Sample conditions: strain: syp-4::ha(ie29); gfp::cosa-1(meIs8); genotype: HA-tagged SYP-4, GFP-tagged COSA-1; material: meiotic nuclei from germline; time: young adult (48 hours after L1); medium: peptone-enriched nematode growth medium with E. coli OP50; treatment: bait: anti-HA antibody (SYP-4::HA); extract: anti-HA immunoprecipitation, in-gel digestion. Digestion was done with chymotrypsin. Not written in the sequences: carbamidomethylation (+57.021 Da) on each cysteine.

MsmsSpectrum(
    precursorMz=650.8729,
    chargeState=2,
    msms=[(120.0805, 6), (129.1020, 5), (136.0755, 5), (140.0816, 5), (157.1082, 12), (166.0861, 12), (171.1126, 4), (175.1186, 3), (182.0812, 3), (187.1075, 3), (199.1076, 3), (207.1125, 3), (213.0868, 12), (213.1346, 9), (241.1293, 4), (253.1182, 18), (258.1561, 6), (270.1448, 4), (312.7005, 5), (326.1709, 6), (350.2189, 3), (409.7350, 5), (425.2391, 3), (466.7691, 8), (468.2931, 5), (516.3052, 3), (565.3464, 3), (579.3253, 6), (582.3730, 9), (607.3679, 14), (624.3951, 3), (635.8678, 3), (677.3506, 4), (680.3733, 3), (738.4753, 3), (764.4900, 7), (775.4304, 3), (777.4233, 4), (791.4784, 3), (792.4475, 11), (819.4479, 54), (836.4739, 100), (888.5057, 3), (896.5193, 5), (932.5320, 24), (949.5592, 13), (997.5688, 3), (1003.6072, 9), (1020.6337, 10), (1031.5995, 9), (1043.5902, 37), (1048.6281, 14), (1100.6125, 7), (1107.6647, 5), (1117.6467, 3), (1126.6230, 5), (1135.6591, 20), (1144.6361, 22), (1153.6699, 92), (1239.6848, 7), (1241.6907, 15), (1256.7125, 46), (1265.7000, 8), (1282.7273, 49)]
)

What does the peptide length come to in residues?
A total of 11 residues.

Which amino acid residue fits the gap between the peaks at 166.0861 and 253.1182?
The separation is 87.0321, consistent with serine (S) at residue mass 87.0320.

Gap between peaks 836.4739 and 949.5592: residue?
The spacing of 113.0853 matches leucine or isoleucine (L/I), whose residue mass is 113.0841.

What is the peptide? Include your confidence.
RTPIRPDLVSF (prob. 0.99)

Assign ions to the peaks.
120.08: Imm-F, 166.09: y1, 171.11: internal TP-CO, 187.11: internal VS, 199.11: internal TP, 213.09: internal PD, 241.13: b2-NH3, 253.12: y2, 258.16: b2, 312.70: b5(2+), 326.17: internal PDL, 409.74: b7-H2O(2+), 425.24: internal PDLV, 466.77: b8-NH3(2+), 468.29: b4, 516.31: b9-NH3(2+), 579.33: internal PIRPD, 607.37: b5-NH3, 624.40: b5, 677.35: y6, 819.45: b7-NH3, 836.47: b7, 932.53: b8-NH3, 949.56: b8, 1020.63: a9, 1031.60: b9-NH3, 1043.59: y9, 1048.63: b9, 1107.66: a10, 1117.65: b10-H2O, 1126.62: y10-H2O, 1135.66: b10, 1144.64: y10